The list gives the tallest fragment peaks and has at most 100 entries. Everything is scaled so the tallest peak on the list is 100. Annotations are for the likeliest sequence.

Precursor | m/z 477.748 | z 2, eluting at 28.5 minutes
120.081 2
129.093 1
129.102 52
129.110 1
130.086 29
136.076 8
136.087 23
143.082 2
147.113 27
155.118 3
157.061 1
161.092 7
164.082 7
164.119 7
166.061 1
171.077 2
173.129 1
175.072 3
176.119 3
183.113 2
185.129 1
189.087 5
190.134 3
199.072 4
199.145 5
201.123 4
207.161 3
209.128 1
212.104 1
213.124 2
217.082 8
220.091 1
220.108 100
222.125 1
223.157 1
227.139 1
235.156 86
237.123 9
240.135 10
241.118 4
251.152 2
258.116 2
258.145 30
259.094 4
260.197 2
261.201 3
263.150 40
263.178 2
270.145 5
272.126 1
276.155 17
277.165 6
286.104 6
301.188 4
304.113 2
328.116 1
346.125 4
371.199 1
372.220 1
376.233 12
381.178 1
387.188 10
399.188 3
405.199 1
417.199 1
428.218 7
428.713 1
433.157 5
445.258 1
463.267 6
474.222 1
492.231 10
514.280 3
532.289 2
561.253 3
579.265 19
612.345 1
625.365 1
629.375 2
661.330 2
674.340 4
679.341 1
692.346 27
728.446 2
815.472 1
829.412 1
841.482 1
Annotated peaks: 147.11 -> y1, 276.16 -> y2, 405.20 -> y3, 492.23 -> y4, 579.27 -> y5, 692.35 -> y6, 829.41 -> y7, 263.15 -> b2, 376.23 -> b3, 463.27 -> b4, 679.34 -> b6, 129.10 -> y1-H2O, 130.09 -> y1-NH3, 258.15 -> y2-H2O, 387.19 -> y3-H2O, 474.22 -> y4-H2O, 561.25 -> y5-H2O, 674.34 -> y6-H2O, 445.26 -> b4-H2O, 532.29 -> b5-H2O, 661.33 -> b6-H2O, 235.16 -> a2, 157.06 -> SS-H2O internal, 173.13 -> LS-CO internal, 175.07 -> SS internal, 183.11 -> LS-H2O internal, 189.09 -> SE-CO internal, 199.07 -> SE-H2O internal, 201.12 -> LS internal, 217.08 -> SE internal, 223.16 -> HL-CO internal, 251.15 -> HL internal, 259.09 -> EE internal, 286.10 -> SSE-H2O internal, 304.11 -> SSE internal, 328.12 -> SEE-H2O internal, 346.13 -> SEE internal, 417.20 -> LSSE internal, 433.16 -> SSEE internal
Peptide: (+26.02)-VHLSSEEK [probable]
Calculated mass: 953.4818 Da | Intensity explained: 62% | Cleavages seen: 7 of 7 | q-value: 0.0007

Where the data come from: Peptides were produced with trypsin as the protease. Mass spectrometer Q Exactive, fragmentation HCD.